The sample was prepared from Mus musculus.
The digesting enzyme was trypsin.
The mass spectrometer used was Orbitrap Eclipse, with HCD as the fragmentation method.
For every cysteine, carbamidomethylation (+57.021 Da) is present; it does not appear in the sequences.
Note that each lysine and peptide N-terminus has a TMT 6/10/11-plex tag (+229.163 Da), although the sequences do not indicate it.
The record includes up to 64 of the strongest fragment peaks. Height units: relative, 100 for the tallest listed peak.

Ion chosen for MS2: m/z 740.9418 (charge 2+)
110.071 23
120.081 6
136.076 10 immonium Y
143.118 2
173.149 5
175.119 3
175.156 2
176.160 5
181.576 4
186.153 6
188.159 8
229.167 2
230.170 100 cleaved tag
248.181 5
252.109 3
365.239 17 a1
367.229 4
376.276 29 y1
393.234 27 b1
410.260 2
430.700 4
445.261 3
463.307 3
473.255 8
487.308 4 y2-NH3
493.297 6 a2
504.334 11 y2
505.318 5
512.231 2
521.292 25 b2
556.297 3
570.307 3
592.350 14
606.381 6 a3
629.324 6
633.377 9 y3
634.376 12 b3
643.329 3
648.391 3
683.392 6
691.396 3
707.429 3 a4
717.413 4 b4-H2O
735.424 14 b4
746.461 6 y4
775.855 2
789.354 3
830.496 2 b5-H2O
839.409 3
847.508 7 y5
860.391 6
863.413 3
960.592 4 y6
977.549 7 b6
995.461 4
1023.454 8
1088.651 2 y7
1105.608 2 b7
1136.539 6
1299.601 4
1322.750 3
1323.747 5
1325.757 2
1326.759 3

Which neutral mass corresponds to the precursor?
Mass (neutral) 1479.869 Da, computed as (m/z − 1.00728) × 2.

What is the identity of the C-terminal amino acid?
The residue is lysine (K).

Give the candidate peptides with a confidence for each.
* YQLTLEQK: 99%
Probable second peptide in the scan: GGEPPGDTFAPFHGYSK (3+), giving 463.307 y2, 473.255 b3, 570.307 b4, 683.392 y4, 839.409 b7